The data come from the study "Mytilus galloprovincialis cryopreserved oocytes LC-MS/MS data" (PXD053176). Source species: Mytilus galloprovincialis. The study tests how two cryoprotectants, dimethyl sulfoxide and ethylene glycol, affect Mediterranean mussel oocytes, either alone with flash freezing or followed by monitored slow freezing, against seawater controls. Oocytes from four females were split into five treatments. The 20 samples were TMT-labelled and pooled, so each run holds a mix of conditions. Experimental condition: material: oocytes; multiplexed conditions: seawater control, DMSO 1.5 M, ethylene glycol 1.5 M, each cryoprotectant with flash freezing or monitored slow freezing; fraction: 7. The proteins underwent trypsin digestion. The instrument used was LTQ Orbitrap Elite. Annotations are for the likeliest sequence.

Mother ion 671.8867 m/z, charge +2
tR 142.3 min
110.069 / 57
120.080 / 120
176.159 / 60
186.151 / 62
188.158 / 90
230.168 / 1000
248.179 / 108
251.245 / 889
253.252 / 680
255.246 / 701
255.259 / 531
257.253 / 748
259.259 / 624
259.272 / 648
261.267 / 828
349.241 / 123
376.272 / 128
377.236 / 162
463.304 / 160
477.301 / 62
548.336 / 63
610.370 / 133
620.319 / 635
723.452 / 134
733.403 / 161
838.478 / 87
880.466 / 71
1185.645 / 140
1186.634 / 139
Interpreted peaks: y1 +K[TMT6plex] = 376.27, y2 +S = 463.30, y3 +F = 610.37, y4 +L = 723.45, y5 +D = 838.48, b1 +[TMT6plex]-F = 377.24, b3 +QD = 620.32, b4 +L = 733.40, b5 +F = 880.47, a1 = 349.24, a2 = 477.30, F immonium = 120.08, whole tag = 230.17
Plausible peptides:
1. [TMT6plex]-FQDLFSK[TMT6plex] 99%
PTMs: a TMT 6/10/11-plex tag on the N-terminus and a TMT 6/10/11-plex tag on K7 | Elemental formula: C58[13C]8H101N11[15N]2O16 | Precursor error: -8.2 ppm | Bond coverage: 6 of 6 | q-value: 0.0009 | Protein match: Programmed cell death 6-interacting protein (MGAL_10B068196, A0A8B6D9E3) | Residues the ladder does not order: none